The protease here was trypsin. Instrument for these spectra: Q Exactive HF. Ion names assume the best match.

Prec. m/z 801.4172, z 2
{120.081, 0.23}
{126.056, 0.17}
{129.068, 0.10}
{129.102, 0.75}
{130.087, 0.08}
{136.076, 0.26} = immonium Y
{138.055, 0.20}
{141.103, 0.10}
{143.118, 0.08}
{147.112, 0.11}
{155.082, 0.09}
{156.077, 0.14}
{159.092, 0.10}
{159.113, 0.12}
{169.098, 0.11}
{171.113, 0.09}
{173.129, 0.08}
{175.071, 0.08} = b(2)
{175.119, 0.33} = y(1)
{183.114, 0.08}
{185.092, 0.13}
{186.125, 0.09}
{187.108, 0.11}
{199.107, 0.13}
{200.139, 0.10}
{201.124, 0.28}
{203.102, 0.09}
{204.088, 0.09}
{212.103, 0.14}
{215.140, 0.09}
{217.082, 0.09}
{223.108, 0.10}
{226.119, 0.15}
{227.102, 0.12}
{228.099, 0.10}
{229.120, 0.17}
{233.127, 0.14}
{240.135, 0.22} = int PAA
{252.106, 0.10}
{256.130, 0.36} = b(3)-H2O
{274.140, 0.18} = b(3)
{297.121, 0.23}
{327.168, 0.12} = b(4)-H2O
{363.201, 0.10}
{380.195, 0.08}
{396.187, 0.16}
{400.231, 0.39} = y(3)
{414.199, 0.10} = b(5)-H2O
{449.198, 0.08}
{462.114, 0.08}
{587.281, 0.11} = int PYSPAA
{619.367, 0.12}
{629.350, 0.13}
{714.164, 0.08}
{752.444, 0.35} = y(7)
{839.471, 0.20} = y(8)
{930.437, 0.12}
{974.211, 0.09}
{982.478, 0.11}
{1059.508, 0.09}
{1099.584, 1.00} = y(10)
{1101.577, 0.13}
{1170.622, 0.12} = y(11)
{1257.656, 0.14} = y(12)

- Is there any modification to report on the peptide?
  None.

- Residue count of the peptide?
  Its length is 16 residues.

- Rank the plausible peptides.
  * SSVASAPYSPAAIPQR, 0.99